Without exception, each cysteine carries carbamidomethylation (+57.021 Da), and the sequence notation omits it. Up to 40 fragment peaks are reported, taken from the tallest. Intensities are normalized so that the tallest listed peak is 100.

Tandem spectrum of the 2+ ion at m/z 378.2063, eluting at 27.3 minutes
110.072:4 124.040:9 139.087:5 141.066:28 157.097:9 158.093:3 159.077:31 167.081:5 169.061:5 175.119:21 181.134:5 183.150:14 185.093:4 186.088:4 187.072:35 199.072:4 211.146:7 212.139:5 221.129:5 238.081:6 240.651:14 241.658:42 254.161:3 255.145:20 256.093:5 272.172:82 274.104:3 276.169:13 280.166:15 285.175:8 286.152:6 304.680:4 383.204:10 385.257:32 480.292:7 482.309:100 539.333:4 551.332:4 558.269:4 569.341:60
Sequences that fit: {"GQ[+0.9840]SPLPR": "99%"}
Molecular formula: C32H54N10O11 | Theoretical neutral mass: 754.3974 Da | Mass error: +0.9 ppm | Matched intensity: 79% | Taxon: Homo sapiens | Observed mass: 754.398 Da | Order not shown by the fragments: G1-Q2
Marked peaks: 157.097: int SP-CO, 158.093: y1-NH3+, 159.077: a2+, 167.081: int SP-H2O, 169.061: b2-H2O+, 175.119: y1+, 183.150: int PL-CO, 185.093: int SP, 187.072: b2+, 211.146: int PL, 241.658: y4++, 254.161: y2-H2O+, 255.145: y2-NH3+, 256.093: b3-H2O+, 272.172: y2+, 274.104: b3+, 276.169: y5-H2O++, 285.175: y5++, 385.257: y3+, 482.309: y4+, 551.332: y5-H2O+, 569.341: y5+

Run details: Sample origin: Homo sapiens. The sample was digested using trypsin. Precursor fragmentation: HCD.